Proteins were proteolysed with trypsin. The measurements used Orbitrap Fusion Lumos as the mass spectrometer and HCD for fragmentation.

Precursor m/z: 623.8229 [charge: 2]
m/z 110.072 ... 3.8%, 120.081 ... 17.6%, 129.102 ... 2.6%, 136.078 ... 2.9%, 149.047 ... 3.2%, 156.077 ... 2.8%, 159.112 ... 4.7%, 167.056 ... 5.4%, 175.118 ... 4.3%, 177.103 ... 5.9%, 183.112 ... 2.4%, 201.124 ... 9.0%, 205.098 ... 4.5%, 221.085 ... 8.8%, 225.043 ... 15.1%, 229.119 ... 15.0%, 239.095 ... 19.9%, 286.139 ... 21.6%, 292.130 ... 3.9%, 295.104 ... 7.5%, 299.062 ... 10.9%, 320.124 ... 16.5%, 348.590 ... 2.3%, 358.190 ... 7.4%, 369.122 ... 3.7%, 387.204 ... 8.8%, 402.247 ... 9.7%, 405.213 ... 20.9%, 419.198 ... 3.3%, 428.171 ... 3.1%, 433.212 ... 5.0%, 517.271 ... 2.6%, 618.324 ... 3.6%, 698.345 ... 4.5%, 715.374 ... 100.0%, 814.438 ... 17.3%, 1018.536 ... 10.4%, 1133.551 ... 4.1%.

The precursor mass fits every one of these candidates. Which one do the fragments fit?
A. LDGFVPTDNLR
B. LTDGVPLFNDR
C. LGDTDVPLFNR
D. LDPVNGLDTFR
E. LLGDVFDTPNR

It's A: LDGFVPTDNLR. Match counts for b and y ions: 12 for A, 2 for B, 4 for C, 4 for D and 2 for E.

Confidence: 0.99
Peaks accounted for:
* 715.374 = y6
* 286.139 = b3
* 405.213 = a4
* 120.081 = Imm-F
* 814.438 = y7
* 320.124 = int DGF
* 229.119 = b2
* 1018.536 = y9
* 402.247 = y3
* 201.124 = a2
* 358.190 = y6^2+
* 177.103 = int GF-28
* 433.212 = b4
* 205.098 = int GF
* 698.345 = y6-17
* 175.118 = y1
* 1133.551 = y10
* 618.324 = y5
* 517.271 = y4